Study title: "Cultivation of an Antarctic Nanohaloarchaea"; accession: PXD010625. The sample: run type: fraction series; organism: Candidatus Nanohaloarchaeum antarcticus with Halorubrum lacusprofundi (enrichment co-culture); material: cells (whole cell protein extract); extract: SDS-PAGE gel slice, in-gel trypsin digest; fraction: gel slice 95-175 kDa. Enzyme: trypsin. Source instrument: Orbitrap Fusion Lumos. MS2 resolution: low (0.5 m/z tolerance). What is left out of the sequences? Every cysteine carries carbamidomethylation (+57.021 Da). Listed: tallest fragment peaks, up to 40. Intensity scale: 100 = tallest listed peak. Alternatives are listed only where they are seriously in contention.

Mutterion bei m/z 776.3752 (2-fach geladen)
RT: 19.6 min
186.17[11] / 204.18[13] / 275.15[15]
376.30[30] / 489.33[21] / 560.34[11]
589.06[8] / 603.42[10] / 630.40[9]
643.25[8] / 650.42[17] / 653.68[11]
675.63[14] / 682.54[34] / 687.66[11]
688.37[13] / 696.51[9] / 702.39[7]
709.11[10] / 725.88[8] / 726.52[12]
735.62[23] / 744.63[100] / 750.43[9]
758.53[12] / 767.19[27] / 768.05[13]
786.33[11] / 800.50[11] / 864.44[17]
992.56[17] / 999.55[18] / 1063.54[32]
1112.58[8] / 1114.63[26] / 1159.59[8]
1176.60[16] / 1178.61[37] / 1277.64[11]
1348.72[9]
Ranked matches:
#1 TSGKDAQNM(+15.99)NITAGK, probability 99%
PTMs: oxidation on M9
Calculated monoisotopic mass: 1550.7359 Da
Precursor error: -0.0 ppm
Explained intensity: 48%
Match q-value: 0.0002
Stretches of unproven order: G3-K4, N10-I11, G14-K15
Ion assignments: y2 +GK (204.18); y3 +A (275.15); y4 +T (376.30); y6 +NI (603.42); y7 +M(+15.99) (750.43); y8 +N (864.44); y9 +Q (992.56); y10 +A (1063.54); y11 +D (1178.61); y13^2 +GK (682.54); y14^2 +S (725.88); b6 (560.34); b7 +Q (688.37); b11 (1176.60); b11^2 (589.06); b12 +T (1277.64); b13 +A (1348.72); y2-H2O (186.17); b11-NH3 (1159.59); b5 or y5 (489.33)